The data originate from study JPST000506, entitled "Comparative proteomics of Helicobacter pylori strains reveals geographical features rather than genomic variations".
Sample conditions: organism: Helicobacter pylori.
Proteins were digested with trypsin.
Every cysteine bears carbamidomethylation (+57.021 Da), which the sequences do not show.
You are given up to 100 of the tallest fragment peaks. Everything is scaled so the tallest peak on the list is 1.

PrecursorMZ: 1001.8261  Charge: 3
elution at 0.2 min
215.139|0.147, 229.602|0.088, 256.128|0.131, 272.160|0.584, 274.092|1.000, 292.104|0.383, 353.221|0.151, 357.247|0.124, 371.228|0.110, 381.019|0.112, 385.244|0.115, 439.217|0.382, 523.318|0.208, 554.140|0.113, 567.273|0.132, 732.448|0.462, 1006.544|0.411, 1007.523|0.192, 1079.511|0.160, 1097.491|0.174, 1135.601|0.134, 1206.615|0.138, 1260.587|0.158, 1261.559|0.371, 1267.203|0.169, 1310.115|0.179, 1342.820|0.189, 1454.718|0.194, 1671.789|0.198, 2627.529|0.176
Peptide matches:
1) TIGLVGLGDQDTYSETFAEGIFHIYEK - 90%
Modifications: none | Chemical formula: C137H203N31O45 | Error: +0.5 ppm | Intensity explained: 37% | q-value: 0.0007 | Stretches of unproven order: T1-I2, G6-E15, T16-F17, A18-E19, G20-I24, Y25-K27
Marked peaks:
215.139	b2+
272.160	b3+
357.247	a4+
385.244	b4+
439.217	y3+
523.318	b6-H2O+
1006.544	y8+
1206.615	y10+
1260.587	y22++
1310.115	y23++
1454.718	y12+